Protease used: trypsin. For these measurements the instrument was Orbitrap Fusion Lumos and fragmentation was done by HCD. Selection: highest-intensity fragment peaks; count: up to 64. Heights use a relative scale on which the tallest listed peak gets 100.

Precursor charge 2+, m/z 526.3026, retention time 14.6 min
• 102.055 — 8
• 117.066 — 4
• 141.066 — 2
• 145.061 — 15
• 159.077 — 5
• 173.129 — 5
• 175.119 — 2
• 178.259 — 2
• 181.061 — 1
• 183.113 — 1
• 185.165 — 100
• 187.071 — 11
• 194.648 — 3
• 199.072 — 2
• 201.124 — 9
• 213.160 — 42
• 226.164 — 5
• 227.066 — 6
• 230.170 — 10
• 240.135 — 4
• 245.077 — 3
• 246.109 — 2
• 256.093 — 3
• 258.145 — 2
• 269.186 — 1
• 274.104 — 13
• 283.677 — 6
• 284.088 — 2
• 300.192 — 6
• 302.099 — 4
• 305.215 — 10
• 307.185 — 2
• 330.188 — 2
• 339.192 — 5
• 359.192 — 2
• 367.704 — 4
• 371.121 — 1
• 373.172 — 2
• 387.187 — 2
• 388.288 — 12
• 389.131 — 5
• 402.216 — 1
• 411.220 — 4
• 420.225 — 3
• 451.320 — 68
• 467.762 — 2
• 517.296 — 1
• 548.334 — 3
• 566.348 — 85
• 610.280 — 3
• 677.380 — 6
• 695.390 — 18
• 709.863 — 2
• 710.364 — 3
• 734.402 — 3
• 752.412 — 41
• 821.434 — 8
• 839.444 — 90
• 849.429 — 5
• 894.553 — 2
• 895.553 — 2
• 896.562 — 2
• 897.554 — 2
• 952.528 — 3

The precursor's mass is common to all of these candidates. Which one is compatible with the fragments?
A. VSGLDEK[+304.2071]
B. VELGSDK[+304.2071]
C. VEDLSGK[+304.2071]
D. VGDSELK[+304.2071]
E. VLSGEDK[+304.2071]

It's E: VLSGEDK[+304.2071]. Matched b and y ions by option: 3 for A, 3 for B, 2 for C, 2 for D and 9 for E.

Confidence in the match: 99%
Ion assignments:
185.165 → a2
839.444 → y5
566.348 → y2
451.320 → y1
213.160 → b2
752.412 → y4
695.390 → y3
145.061 → internal-SG
274.104 → internal-SGE
187.071 → internal-GE
305.215 → intact tag
201.124 → internal-LS
102.055 → E immonium
821.434 → y5-H2O
677.380 → y3-H2O
227.066 → internal-ED-H2O
300.192 → b3
389.131 → internal-SGED
173.129 → internal-LS-CO
159.077 → internal-GE-CO
117.066 → internal-SG-CO
367.704 → y4-H2O 2+
411.220 → y5-H2O 2+
240.135 → internal-LSG-H2O
302.099 → internal-GED
256.093 → internal-SGE-H2O
952.528 → y6
245.077 → internal-ED
420.225 → y5 2+
548.334 → y2-H2O
734.402 → y4-H2O
387.187 → internal-LSGE
284.088 → internal-GED-H2O
467.762 → y6-H2O 2+
258.145 → internal-LSG
517.296 → parent-H2O 2+
183.113 → internal-LS-H2O